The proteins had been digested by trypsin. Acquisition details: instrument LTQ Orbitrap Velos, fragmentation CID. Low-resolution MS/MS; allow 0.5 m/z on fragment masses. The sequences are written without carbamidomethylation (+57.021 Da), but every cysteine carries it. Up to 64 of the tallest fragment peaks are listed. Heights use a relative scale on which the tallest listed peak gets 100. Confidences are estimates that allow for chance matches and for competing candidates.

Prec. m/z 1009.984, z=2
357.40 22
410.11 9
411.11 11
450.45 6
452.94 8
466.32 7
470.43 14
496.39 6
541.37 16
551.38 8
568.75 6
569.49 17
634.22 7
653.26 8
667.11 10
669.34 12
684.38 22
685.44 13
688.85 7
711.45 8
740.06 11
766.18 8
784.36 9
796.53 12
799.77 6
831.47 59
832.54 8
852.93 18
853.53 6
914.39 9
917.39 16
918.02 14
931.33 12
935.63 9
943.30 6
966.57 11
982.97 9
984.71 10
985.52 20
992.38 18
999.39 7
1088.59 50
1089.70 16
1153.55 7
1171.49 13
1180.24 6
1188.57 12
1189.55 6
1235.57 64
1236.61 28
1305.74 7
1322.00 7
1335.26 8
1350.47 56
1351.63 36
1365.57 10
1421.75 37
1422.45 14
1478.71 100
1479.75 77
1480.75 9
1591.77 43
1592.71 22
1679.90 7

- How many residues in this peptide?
  18 residues in total.

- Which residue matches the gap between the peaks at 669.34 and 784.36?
  The spacing of 115.02 matches aspartate (D), whose residue mass is 115.03.

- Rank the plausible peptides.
  ANELLGADFAWFDVEGHK
Estimated confidence: 99%
Alternative assignments: none found

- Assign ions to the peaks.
  1478.71 (y13), 1479.75 (y13 M+1), 1235.57 (y10), 831.47 (y7), 1350.47 (y11), 1088.59 (y9), 1591.77 (y14), 1421.75 (y12), 1351.63 (y11 M+1), 1236.61 (y10 M+1), 684.38 (y6), 1592.71 (y14 M+1), 985.52 (b10-NH3), 852.93 (y15²⁺), 569.49 (y5), 1089.70 (y9 M+1), 541.37 (b5), 917.39 (y16²⁺), 470.43 (y4), 685.44 (y6 M+1), 669.34 (b7), 1188.57 (b11), 796.53 (y14²⁺), 411.11 (b4-NH3), 740.06 (y13²⁺), 667.11 (y11-H2O²⁺), 784.36 (b8), 914.39 (b9-NH3), 551.38 (y5-H2O), 711.45 (y12²⁺), 832.54 (y7 M+1), 999.39 (y8-H2O), 1189.55 (b11 M+1)

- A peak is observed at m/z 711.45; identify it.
  It is y12²⁺ at m/z 711.45: the last 12 residues (ADFAWFDVEGHK), charge 2+.

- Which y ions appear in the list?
  y4, y5, y6, y7, y9, y10, y11, y12, y13, y14, y15 and y16.